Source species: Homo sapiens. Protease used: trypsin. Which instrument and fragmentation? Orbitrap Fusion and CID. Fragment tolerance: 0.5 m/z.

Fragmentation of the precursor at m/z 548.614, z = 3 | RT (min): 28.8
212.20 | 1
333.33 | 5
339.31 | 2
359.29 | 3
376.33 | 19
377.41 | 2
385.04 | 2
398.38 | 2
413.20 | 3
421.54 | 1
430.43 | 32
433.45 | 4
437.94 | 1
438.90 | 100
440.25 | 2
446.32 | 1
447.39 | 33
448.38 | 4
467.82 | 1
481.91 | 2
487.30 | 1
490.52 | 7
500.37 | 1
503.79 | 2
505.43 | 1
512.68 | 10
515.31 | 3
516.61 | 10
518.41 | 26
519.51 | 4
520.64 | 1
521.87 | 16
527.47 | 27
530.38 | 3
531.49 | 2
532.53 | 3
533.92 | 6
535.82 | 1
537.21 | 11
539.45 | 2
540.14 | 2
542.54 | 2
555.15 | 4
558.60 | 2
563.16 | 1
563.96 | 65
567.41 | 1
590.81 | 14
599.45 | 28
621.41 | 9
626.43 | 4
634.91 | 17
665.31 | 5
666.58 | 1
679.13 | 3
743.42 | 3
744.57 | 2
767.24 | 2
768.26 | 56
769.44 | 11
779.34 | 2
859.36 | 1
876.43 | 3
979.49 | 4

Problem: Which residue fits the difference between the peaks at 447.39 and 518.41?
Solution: Taking the difference yields 71.02, in agreement with alanine (A), residue mass 71.04.

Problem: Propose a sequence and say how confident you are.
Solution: [TMT6plex]-SSGC[Carbamidomethyl]FPNM[Oxidation]AAK[TMT6plex], firm

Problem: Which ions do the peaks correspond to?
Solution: 333.33 is y4++; 359.29 is y1-NH3; 376.33 is y1 or a2; 438.90 is y6++; 447.39 is y2; 448.38 is y2 iso1; 490.52 is b7++; 512.68 is y7++; 518.41 is y3; 519.51 is y3 iso1; 563.96 is b8++; 599.45 is b9++; 621.41 is b4; 634.91 is b10++; 665.31 is y4; 768.26 is b5; 769.44 is b5 iso1; 876.43 is y6; 979.49 is b7

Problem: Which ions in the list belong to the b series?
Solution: b4, b5, b7, b8, b9 and b10.

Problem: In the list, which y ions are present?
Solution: y2, y3, y4, y6 and y7.

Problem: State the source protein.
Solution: Far upstream element-binding protein 3 (FUBP3, Q96I24), residues 457 to 467.